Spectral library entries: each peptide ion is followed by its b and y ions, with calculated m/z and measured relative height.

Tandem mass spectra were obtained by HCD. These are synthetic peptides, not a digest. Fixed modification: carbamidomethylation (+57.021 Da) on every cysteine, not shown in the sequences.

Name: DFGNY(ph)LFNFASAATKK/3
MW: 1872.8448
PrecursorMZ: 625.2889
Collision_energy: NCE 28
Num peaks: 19
147.11 26 y1
263.10 25 b2
320.12 9 b3
376.26 7 y3
412.24 6 y8²⁺
447.29 8 y4
469.26 9 y9²⁺
518.33 9 y5
605.36 62 y6
676.40 51 y7
677.20 25 b5
777.87 7 y13²⁺
790.28 29 b6
806.38 100 y14²⁺
823.47 29 y8
937.51 23 y9
1051.39 8 b8
1084.58 29 y10
1197.66 7 y11

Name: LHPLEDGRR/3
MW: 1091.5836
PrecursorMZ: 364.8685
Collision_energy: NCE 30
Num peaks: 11
175.12 32 y1
194.62 29 y3²⁺
251.15 62 b2
252.14 22 y4²⁺
316.66 10 y5²⁺
373.20 12 y6²⁺
388.24 10 y3
421.73 100 y7²⁺
503.27 25 y4
632.31 7 y5
745.40 2 y6

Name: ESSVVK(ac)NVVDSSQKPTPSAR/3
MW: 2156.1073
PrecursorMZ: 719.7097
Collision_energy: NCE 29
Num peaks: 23
175.12 2 y1
304.11 7 b3
403.18 4 b4
430.24 7 y4
529.78 15 y10²⁺
531.29 3 y5
587.30 13 y11²⁺
628.34 45 y6
636.83 28 y12²⁺
637.32 4 b12²⁺
686.36 21 y13²⁺
743.39 75 y14²⁺
756.44 4 y7
828.44 100 y15²⁺
877.97 65 y16²⁺
884.49 7 y8
927.51 11 y17²⁺
971.02 14 y18²⁺
971.53 12 y9
1058.56 14 y10
1173.59 12 y11
1272.65 10 y12
1485.77 3 y14

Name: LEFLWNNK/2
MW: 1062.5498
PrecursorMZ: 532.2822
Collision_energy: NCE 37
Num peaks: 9
147.11 13 y1
243.13 100 b2
261.16 39 y2
375.20 60 y3
390.20 19 b3
561.28 75 y4
674.36 29 y5
821.43 42 y6
950.47 15 y7

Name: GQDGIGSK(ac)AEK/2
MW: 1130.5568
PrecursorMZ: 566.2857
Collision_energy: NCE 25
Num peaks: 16
147.11 14 y1
186.09 30 b2
276.16 2 y2
301.11 11 b3
347.19 7 y3
358.14 6 b4
471.22 17 b5
473.75 4 y9²⁺
517.30 6 y4
604.33 10 y5
661.35 100 y6
774.44 9 y7
831.46 28 y8
856.42 1 b9
946.48 58 y9
985.46 5 b10

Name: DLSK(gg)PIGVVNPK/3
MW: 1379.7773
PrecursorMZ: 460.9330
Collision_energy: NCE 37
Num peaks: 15
147.11 16 y1
229.12 29 b2
229.14 1 y4²⁺
244.17 100 y2
316.15 4 b3
358.21 48 y3
412.26 7 y8²⁺
457.28 42 y4
533.32 2 y9²⁺
556.35 11 y5
558.29 4 b4
613.37 100 y6
655.34 2 b5
726.45 19 y7
823.50 72 y8

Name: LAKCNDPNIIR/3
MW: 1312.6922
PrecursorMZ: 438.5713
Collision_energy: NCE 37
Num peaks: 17
175.12 40 y1
185.13 7 b2
288.20 30 y2
306.70 11 y5²⁺
313.22 2 b3
351.67 3 b6²⁺
401.29 35 y3
473.25 8 b4
515.33 45 y4
565.29 2 y9²⁺
587.30 6 b5
612.38 100 y5
702.32 9 b6
727.41 3 y6
841.45 5 y7
913.42 1 b8
1001.48 11 y8

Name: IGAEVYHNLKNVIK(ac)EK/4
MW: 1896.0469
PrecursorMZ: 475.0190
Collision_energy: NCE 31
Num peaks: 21
147.11 18 y1
171.11 18 b2
276.16 18 y2
446.26 67 y3
450.78 13 y7²⁺
476.61 5 y11³⁺
552.64 17 y13³⁺
559.34 64 y4
564.34 17 y9²⁺
576.32 24 y14³⁺
595.33 67 y15³⁺
632.87 77 y10²⁺
658.41 30 y5
714.40 100 y11²⁺
763.94 100 y12²⁺
772.46 60 y6
828.46 77 y13²⁺
884.43 20 b8
900.55 16 y7
1013.64 11 y8
1127.68 19 y9

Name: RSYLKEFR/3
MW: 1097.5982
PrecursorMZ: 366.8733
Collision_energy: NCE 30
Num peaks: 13
175.12 50 y1
244.14 18 b2
290.17 6 y4²⁺
322.19 73 y2
346.71 2 y5²⁺
389.22 7 b6²⁺
407.20 96 b3
451.23 100 y3
471.76 3 y7²⁺
520.29 44 b4
579.32 50 y4
648.38 5 b5
692.41 5 y5

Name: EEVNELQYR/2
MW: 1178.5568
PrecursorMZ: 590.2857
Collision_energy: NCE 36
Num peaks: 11
175.12 27 y1
259.09 49 b2
338.18 35 y2
358.16 2 b3
466.24 48 y3
472.20 1 b4
579.32 71 y4
708.37 44 y5
822.41 100 y6
921.48 48 y7
1050.52 3 y8